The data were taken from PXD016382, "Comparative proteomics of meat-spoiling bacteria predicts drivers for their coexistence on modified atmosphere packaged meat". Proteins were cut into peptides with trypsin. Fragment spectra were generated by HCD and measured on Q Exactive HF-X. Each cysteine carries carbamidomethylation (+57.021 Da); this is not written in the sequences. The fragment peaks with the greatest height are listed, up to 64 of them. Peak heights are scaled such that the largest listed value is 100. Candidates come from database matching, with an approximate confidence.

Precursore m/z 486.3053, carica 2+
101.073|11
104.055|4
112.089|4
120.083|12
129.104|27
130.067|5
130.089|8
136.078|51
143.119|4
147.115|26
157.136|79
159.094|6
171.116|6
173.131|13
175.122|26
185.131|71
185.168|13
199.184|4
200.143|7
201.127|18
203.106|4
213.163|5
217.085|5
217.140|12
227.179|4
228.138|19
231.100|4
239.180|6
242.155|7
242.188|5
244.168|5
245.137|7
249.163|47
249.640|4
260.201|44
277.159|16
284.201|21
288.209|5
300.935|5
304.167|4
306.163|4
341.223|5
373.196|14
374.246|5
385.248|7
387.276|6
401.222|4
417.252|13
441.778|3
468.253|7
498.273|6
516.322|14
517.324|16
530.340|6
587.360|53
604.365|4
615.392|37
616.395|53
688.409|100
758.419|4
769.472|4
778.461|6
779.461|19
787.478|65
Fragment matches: 688.409 (y6), 157.136 (a2), 185.131 (b2), 787.478 (y7), 587.360 (y5), 175.122 (y1), 284.201 (b3), 201.127 (internal VT), 417.252 (y3), 173.131 (internal VT-CO), 185.168 (internal LV-CO), 385.248 (b4), 171.116 (internal GI), 530.340 (y4), 213.163 (internal LV), 112.089 (imm(R-NH3)), 304.167 (y2), 227.179 (internal II), 769.472 (y7-H2O), 199.184 (internal II-CO), 143.119 (internal GI-CO), 441.778 (y8-H2O²⁺)
Leading candidate: ALVTGIIER
P(correct): 99%
Could also be: none
Modified residues: none
Calculated mass: 970.5811 Da
Precursor error: +15.3 ppm
Intensity explained: 48%
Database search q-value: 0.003